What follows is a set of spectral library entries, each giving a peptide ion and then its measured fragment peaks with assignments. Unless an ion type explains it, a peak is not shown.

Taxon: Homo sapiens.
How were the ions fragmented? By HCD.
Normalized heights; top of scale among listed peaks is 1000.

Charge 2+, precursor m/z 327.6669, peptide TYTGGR
112.0882 : 13 = immonium R-NH3
136.0771 : 202 = immonium Y
158.0940 : 51 = y1-NH3
175.1207 : 62 = y1
215.1161 : 42 = y2-NH3
216.0997 : 12 = int(TGG)
232.1425 : 19 = y2
237.1255 : 883 = a2
265.1207 : 70 = b2
268.1371 : 48 = y5-H2O++
272.1381 : 38 = y3-NH3
289.1646 : 148 = y3
318.6612 : 27 = precursor-H2O++
372.2016 : 28 = y4-H2O
373.1858 : 64 = y4-NH3
390.2131 : 1000 = y4
535.2679 : 75 = y5-H2O
553.2787 : 120 = y5
Match probability: 0.99

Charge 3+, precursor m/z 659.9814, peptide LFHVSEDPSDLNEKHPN
110.0716 : 538 = immonium H
120.0812 : 150 = immonium F
209.1396 : 234 = int(HV-CO)
213.0870 : 187 = y2-NH3
230.1134 : 1000 = y2
233.1640 : 74 = a2
237.1344 : 357 = int(HV)
282.1072 : 76 = int(DPS-H2O)
285.1340 : 57 = int(FH)
300.1185 : 137 = int(DPS)
349.1615 : 87 = y3-H2O
367.1716 : 177 = y3
380.2083 : 241 = b3-H2O
398.2177 : 746 = b3
469.2948 : 68 = a4
497.2860 : 192 = b4
567.2642 : 74 = y10-NH3++
575.7790 : 320 = y10++
624.3079 : 79 = y5
721.3289 : 53 = y6-NH3
738.3547 : 158 = y6
828.3882 : 214 = b7
1053.5009 : 53 = y9
Match probability: 0.99

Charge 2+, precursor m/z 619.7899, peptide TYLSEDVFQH
101.0715 : 73 = immonium Q
102.0555 : 59 = immonium E
110.0717 : 177 = immonium H
120.0811 : 273 = immonium F
136.0759 : 273 = immonium Y
156.0769 : 182 = y1
173.1287 : 297 = int(LS-CO)
201.1237 : 166 = int(LS)
237.1235 : 1000 = a2
265.1186 : 407 = b2
267.1086 : 92 = y2-NH3
276.1328 : 32 = int(FQ)
284.1353 : 48 = y2
332.1089 : 48 = int(SED)
431.2089 : 87 = y3
530.2707 : 44 = y4
645.2938 : 51 = y5
774.3397 : 48 = y6
861.3735 : 160 = y7
974.4592 : 132 = y8
Match probability: 0.99

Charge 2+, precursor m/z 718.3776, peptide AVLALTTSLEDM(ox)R
143.1176 : 228 = a2
157.1336 : 104 = int(LA-CO)
171.1126 : 436 = b2
175.1187 : 95 = y1
185.1280 : 217 = int(LA)
258.1558 : 142 = y2-CH4SO
284.1968 : 782 = b3
298.2122 : 83 = int(LAL)
322.1546 : 245 = y2
327.2402 : 129 = a4
355.2338 : 624 = b4
437.1788 : 84 = y3
468.3165 : 97 = b5
532.2579 : 89 = y9-H2O++
566.2176 : 187 = y4
615.3126 : 146 = y5-CH4SO
624.3245 : 83 = y11-H2O++
679.3077 : 191 = y5
702.3402 : 207 = y6-CH4SO
766.3372 : 339 = y6
803.3881 : 299 = y7-CH4SO
867.3856 : 555 = y7
904.4351 : 708 = y8-CH4SO
968.4327 : 1000 = y8
1017.5201 : 400 = y9-CH4SO
1081.5115 : 482 = y9
1088.5514 : 266 = y10-CH4SO
1134.5378 : 80 = y10-H2O
1152.5519 : 385 = y10
1201.6361 : 93 = y11-CH4SO
1265.6351 : 108 = y11
Match probability: 0.99